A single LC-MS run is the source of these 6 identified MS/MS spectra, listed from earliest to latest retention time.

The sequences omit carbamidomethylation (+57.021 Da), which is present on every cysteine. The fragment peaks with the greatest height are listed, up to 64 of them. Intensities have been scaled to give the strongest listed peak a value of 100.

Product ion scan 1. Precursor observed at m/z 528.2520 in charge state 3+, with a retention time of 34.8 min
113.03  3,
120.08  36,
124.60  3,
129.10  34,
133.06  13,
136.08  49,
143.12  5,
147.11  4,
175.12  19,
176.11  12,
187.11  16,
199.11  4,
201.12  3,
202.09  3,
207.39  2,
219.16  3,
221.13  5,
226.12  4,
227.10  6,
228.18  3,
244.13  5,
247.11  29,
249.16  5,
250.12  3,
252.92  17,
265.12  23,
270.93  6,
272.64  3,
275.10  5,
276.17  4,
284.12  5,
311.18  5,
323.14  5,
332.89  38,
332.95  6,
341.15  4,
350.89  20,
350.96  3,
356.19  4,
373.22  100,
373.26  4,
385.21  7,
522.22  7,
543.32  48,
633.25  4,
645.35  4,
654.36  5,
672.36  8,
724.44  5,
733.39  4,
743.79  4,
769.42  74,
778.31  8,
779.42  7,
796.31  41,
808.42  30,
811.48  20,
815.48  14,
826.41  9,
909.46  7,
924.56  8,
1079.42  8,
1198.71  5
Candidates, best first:
  EYDDKYPEGIPTR - 99%
Matched intensity: 52%
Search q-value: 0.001
Annotation:
373.22 → y3
769.42 → y7
136.08 → immonium Y
543.32 → y5
796.31 → b6-H2O
265.12 → a2
175.12 → y1
187.11 → y3++
672.36 → y6
1079.42 → b9-H2O
385.21 → y7++
522.22 → YDDK internal
227.10 → PE internal
654.36 → y6-H2O
275.10 → b2-H2O
284.12 → PEG internal
244.13 → DK internal
633.25 → b5-H2O
199.11 → PT internal
356.19 → y3-NH3
276.17 → y2

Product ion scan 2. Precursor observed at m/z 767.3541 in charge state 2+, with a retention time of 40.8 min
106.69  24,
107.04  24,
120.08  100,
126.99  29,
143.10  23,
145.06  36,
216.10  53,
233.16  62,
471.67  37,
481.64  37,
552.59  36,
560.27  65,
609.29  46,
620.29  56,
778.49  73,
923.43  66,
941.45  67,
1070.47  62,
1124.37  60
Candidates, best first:
  SGATFEGQFYQGNK - 90%
Matched intensity: 38%
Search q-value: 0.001
Protein: Uncharacterized protein (GSPATT00030260001, A0BM59)
Annotation:
120.08 → immonium F
941.45 → y8
1070.47 → y9
216.10 → b3
609.29 → y5
145.06 → b2

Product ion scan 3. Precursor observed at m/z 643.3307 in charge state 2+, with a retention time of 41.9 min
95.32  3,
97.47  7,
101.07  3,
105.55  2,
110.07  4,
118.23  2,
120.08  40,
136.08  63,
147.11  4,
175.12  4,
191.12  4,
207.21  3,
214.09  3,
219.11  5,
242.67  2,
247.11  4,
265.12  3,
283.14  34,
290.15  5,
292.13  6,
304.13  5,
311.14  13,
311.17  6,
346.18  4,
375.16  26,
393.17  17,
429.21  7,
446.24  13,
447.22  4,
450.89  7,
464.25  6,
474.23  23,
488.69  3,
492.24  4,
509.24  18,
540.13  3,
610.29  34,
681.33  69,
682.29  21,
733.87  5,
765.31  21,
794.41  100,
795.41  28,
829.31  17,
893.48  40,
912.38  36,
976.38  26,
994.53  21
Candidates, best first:
  AGYTVIATGGYGR - 99%
Matched intensity: 56%
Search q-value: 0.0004
Annotation:
794.41 → y8
681.33 → y7
136.08 → immonium Y
893.48 → y9
610.29 → y6
375.16 → b4-H2O
474.23 → b5-H2O
994.53 → y10
509.24 → y5
393.17 → b4
292.13 → b3
464.25 → a5
492.24 → b5
175.12 → y1
247.11 → YT-H2O internal
265.12 → YT internal
101.07 → a2

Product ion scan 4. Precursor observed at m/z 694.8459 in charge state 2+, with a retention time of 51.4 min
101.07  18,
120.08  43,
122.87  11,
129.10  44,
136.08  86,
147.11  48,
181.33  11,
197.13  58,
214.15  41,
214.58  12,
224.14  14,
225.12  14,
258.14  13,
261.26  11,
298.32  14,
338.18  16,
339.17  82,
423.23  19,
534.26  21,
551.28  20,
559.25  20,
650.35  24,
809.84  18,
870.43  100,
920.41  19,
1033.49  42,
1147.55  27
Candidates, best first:
  QLNYGYVQFEK - 99%
Matched intensity: 82%
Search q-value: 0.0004
Annotation:
870.43 → y7
136.08 → immonium Y
339.17 → b3-NH3
147.11 → y1
129.10 → y1-H2O
120.08 → immonium F
1033.49 → y8
214.15 → a2
1147.55 → y9
650.35 → y5
534.26 → y4-NH3
551.28 → y4
559.25 → b5-NH3
423.23 → y3
101.07 → a1
338.18 → b3-H2O
224.14 → b2-H2O
225.12 → b2-NH3
258.14 → y2-H2O

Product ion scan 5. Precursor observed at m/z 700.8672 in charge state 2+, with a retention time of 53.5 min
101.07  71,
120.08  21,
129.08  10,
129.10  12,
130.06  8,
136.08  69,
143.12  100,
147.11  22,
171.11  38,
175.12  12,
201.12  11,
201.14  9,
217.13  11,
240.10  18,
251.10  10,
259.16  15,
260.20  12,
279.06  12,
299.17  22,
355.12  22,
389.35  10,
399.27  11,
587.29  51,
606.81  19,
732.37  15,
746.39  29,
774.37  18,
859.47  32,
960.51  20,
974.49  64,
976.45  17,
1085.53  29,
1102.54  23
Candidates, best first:
  AVQQDIEDEIIK - 99%
Matched intensity: 46%
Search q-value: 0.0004
Protein: Uncharacterized protein (GSPATT00017596001, A0DJN5)
Annotation:
143.12 → a2
101.07 → immonium Q
171.11 → b2
859.47 → y7
746.39 → y6
1085.53 → y9-NH3
299.17 → b3
147.11 → y1
606.81 → y10-H2O++
129.10 → y1-H2O
260.20 → y2

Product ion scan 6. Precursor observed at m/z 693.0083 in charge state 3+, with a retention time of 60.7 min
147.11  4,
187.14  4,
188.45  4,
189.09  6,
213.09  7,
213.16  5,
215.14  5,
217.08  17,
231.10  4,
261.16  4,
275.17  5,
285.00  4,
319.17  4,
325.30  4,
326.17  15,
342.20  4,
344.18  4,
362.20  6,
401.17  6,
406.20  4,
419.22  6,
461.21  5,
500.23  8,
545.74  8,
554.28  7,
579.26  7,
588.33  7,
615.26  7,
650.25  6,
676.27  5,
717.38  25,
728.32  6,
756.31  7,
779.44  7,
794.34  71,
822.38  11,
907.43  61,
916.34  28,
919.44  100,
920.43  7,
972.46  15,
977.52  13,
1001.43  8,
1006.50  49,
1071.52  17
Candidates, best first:
  ETILDPSSEVVLTNCGNTK - 99%
Matched intensity: 55%
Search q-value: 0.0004
Annotation:
794.34 → y7
907.43 → y8
1006.50 → y9
1071.52 → b10
217.08 → SE internal
326.17 → b3-H2O
972.46 → b9
500.23 → PSSEV internal
213.09 → b2-H2O
579.26 → y5
554.28 → b5-H2O
419.22 → y4
362.20 → y3
401.17 → PSSE internal
189.09 → SE-CO internal
676.27 → y6-NH3
213.16 → VL internal
215.14 → TI internal
187.14 → TI-CO internal
344.18 → b3
342.20 → ILD internal
147.11 → y1
231.10 → b2

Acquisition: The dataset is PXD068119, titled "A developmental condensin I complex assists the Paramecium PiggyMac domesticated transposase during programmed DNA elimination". Species of origin: Paramecium tetraurelia. Proteins were cut into peptides with trypsin. What were the spectra measured on? timsTOF Pro 2.